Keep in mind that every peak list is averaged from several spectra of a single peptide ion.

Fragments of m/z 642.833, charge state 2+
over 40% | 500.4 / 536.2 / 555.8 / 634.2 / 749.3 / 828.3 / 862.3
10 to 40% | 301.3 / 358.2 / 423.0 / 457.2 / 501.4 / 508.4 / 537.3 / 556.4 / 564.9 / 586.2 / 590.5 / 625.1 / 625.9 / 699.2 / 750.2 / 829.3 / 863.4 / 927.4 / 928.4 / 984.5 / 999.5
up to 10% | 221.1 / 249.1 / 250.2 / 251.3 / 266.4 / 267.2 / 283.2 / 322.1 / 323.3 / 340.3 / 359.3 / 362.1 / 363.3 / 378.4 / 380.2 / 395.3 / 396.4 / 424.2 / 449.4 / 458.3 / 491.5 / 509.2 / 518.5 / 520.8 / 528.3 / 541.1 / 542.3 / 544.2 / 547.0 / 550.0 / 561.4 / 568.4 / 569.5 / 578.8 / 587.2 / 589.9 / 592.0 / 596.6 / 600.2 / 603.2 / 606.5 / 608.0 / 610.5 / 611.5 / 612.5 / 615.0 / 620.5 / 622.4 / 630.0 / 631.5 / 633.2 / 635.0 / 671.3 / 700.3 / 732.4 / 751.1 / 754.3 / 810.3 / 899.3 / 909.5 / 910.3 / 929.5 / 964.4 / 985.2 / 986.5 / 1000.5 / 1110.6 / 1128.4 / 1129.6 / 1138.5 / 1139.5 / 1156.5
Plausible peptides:
- GVEHLYEVGPGK | 0.99
Chemical formula: C58H89N15O18 | Share of listed intensity explained: 62% | Bond coverage: 9 of 11 | Protein match: Malonyl CoA-acyl carrier protein transacylase (fabD, P0AAI9) | Position in protein: 268-279 | Organism: Escherichia coli
What each peak is: {"y3": 301.3, "y4": 358.2, "y5": 457.2, "y6": 586.2, "y7": 749.3, "y8": 862.3, "y9": 999.5, "y9²⁺": 500.4, "y10": 1128.4, "y10²⁺": 564.9, "b4": 423.0, "b5": 536.2, "b6": 699.2, "b7": 828.3, "b8": 927.4, "b9": 984.5, "b11": 1138.5, "b7-H2O": 810.3, "a5": 508.4, "y4 iso1": 359.3, "y5 iso1": 458.3, "b5 iso1": 537.3, "y6 iso1": 587.2, "b6 iso1": 700.3, "y7 iso1": 750.2, "b7 iso1": 829.3, "y8 iso1": 863.4, "b8 iso1": 928.4, "y9 iso1": 1000.5, "y10 iso1": 1129.6, "b11 iso1": 1139.5}

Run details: This one is from Escherichia coli. Tandem mass spectra were obtained by CID. Fragment masses are of low resolution, good to about 0.5 m/z.